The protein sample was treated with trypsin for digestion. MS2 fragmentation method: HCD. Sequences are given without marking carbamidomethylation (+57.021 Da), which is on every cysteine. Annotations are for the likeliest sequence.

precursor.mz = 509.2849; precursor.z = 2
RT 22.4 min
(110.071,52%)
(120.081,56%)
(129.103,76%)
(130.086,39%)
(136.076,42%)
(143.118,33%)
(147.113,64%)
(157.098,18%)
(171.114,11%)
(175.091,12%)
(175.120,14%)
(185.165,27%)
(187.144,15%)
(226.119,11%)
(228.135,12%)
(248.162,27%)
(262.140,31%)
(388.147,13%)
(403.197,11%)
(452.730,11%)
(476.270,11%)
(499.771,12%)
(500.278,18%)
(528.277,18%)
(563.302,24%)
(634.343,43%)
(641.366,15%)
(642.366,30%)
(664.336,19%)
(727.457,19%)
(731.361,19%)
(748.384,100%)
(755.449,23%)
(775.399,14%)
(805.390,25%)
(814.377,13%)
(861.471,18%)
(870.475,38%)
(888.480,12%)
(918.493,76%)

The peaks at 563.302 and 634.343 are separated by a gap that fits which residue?
The gap amounts to 71.041; the matching residue is alanine (A) at residue mass 71.037.

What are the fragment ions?
129.103: a2, 130.086: y1-NH3, 143.118: GI-CO internal, 147.113: y1, 157.098: b2, 171.114: GI internal, 228.135: IN internal, 248.162: y2, 388.147: NASD internal, 476.270: y4, 500.278: precursor-H2O++, 563.302: y5, 634.343: y6, 731.361: y7-NH3, 748.384: y7, 861.471: y8, 918.493: y9

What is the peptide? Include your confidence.
VGINASDITK - 0.99